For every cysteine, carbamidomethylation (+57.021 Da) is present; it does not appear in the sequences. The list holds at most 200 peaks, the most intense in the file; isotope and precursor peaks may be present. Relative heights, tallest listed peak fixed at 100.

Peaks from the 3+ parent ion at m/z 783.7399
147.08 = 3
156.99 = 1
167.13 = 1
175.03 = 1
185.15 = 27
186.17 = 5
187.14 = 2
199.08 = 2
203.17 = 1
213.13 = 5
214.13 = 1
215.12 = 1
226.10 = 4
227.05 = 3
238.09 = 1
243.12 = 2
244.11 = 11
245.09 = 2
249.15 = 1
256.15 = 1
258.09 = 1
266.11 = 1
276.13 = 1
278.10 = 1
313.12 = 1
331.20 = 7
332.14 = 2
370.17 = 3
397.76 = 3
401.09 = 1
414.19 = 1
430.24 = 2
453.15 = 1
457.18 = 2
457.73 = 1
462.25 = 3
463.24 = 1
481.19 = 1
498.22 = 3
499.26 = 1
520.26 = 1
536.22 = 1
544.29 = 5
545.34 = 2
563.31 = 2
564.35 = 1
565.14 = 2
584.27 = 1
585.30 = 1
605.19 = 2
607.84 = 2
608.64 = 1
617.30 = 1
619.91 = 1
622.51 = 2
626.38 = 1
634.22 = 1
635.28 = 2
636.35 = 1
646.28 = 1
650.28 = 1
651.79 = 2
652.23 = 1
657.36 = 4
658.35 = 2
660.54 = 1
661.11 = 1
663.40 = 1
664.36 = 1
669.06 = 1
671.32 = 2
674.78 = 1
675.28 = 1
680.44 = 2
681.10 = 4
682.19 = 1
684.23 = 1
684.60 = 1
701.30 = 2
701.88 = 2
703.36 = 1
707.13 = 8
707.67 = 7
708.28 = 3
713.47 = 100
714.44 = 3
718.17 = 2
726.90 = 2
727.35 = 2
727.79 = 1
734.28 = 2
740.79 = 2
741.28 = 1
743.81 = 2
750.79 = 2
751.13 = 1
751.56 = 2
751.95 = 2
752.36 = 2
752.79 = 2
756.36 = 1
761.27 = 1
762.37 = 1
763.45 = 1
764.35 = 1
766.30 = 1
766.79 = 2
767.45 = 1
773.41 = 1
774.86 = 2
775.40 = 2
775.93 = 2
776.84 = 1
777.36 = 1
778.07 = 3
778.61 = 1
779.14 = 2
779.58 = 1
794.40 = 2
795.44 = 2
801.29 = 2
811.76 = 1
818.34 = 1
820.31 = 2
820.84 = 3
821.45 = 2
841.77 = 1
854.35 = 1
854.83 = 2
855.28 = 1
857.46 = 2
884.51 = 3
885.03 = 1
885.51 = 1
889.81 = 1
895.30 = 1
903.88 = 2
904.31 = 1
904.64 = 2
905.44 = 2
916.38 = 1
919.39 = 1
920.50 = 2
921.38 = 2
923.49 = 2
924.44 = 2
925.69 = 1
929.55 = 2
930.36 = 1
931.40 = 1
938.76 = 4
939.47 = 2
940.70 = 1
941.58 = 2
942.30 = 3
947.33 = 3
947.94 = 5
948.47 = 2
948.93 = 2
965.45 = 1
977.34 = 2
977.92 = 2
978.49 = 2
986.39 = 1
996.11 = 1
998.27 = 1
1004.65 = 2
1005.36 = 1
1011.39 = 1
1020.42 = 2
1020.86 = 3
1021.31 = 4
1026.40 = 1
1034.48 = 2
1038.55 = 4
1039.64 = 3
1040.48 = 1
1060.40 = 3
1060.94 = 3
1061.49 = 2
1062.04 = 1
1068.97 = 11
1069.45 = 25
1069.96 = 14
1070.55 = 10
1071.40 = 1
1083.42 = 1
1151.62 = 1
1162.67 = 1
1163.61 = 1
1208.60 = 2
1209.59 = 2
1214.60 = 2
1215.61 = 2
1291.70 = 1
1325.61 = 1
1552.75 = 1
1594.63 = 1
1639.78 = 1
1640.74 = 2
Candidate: VIPSANKSSEQGLDEHINVSPK (99%)
Mods: none; Elemental formula: C100H165N29O36; Monoisotopic mass: 2348.1972 Da; Precursor mass error: +0.3 ppm; Intensity explained: 41%; Precursor neutral mass: 2348.198 Da; Order not fixed by the main ion series: V1-I2, P3-A5, N6-K7, S8-Q11, G12-L13, N18-V19
Labelled peaks: [(147.08, "y(1)"), (185.15, "a(2)"), (213.13, "b(2)"), (226.10, "y(2)-H2O"), (244.11, "y(2)"), (331.20, "y(3)"), (462.25, "y(8)++"), (544.29, "y(5)"), (545.34, "y(5) 13C"), (657.36, "y(6)"), (658.35, "y(6) 13C"), (707.13, "y(20)-H2O+++"), (713.47, "y(20)+++ or b(14)++"), (794.40, "y(7)"), (820.31, "y(15)++"), (923.49, "y(8)"), (924.44, "y(8) 13C"), (941.58, "y(17)++"), (1038.55, "y(9)"), (1039.64, "y(9) 13C"), (1069.45, "y(20)++"), (1208.60, "y(11)"), (1209.59, "y(11) 13C")]

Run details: organism=Homo sapiens. Experimental condition: material: cervical cytology cells (ThinPrep liquid-based sample); method: Orbitrap Fusion Lumos, DDA. Proteolytic enzyme: trypsin. Fragment tolerance: 0.5 m/z.